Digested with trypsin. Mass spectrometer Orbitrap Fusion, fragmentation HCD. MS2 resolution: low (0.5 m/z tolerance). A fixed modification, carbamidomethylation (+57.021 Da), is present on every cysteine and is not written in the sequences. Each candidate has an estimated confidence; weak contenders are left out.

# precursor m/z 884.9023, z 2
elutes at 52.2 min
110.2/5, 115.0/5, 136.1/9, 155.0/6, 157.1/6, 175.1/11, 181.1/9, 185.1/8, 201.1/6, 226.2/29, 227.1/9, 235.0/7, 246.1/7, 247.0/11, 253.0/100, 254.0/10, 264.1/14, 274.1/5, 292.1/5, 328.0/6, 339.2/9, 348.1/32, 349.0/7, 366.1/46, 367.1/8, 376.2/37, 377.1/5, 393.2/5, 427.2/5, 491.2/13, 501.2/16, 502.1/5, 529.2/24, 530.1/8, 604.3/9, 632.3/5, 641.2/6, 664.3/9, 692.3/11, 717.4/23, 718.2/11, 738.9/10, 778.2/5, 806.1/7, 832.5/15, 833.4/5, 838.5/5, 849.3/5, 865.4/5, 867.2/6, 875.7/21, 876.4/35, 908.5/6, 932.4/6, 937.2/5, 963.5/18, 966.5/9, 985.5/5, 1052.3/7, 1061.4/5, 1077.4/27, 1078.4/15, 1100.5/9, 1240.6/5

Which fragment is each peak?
[(136.1, "immonium Y"), (157.1, "y1-H2O"), (175.1, "y1"), (235.0, "b2-H2O"), (253.0, "b2"), (348.1, "b3-H2O"), (366.1, "b3"), (367.1, "b3 iso1"), (376.2, "y3"), (377.1, "y3 iso1"), (491.2, "y4"), (501.2, "a4"), (529.2, "b4"), (530.1, "b4 iso1"), (604.3, "y5"), (664.3, "a5"), (692.3, "b5"), (717.4, "y6"), (718.2, "y6 iso1"), (832.5, "y7"), (833.4, "y7 iso1"), (875.7, "precursor-H2O++"), (937.2, "b7"), (963.5, "y8"), (1052.3, "b8"), (1077.4, "y9"), (1078.4, "y9 iso1"), (1240.6, "y10")]

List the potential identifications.
* HDLYYNMDILDSNR | high

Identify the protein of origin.
DNA damage-inducible protein 1 (DDI1, P40087), residues 43 to 56.